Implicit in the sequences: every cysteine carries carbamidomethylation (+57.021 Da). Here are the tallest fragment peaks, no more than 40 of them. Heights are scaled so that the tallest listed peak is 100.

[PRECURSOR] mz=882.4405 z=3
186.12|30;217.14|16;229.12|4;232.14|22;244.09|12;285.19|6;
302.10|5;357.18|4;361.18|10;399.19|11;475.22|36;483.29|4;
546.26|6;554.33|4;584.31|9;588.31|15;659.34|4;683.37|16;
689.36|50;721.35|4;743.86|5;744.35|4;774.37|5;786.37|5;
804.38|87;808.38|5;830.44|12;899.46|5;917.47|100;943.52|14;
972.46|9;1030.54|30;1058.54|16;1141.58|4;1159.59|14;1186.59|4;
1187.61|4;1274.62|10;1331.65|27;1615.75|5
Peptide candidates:
1) VGKPTAEFLDQQGDEILDTLNEGR	very strong
Formula: C113H181N31O42
Precursor error: +0.6 ppm
Backbone bonds with an ion: 18 of 23
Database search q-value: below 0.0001
Protein: ATP synthase subunit b (TRIADDRAFT_63741, B3RRP7)
Measured neutral mass: 2644.300 Da
Order not fixed by the main ion series: V1-K3, P4-T5, G23-R24
Fragment matches:
m/z 186.12: internal-GK
m/z 229.12: internal-LD
m/z 232.14: y2
m/z 244.09: internal-DQ
m/z 285.19: b3
m/z 302.10: internal-GDE
m/z 357.18: internal-LDQ
m/z 361.18: y3
m/z 399.19: internal-PTAE
m/z 475.22: y4
m/z 483.29: b5
m/z 546.26: internal-PTAEF
m/z 554.33: b6
m/z 588.31: y5
m/z 659.34: internal-PTAEFL
m/z 683.37: b7
m/z 689.36: y6
m/z 721.35: y13-H2O++
m/z 743.86: b14++
m/z 786.37: y7-H2O
m/z 804.38: y7
m/z 808.38: b15++
m/z 830.44: b8
m/z 899.46: y8-H2O
m/z 917.47: y8
m/z 943.52: b9
m/z 1030.54: y9
m/z 1058.54: b10
m/z 1141.58: y10-H2O
m/z 1159.59: y10
m/z 1274.62: y11
m/z 1331.65: y12
m/z 1615.75: b15

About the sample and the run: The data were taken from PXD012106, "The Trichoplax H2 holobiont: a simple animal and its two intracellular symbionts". Derived from Trichoplax sp. H2. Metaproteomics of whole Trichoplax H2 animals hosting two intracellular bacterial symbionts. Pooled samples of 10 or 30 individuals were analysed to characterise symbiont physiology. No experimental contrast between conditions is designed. Conditions of this sample: material: whole animals. Proteolysis: trypsin. Mass spectrometer: Q Exactive. Fragmentation method: HCD.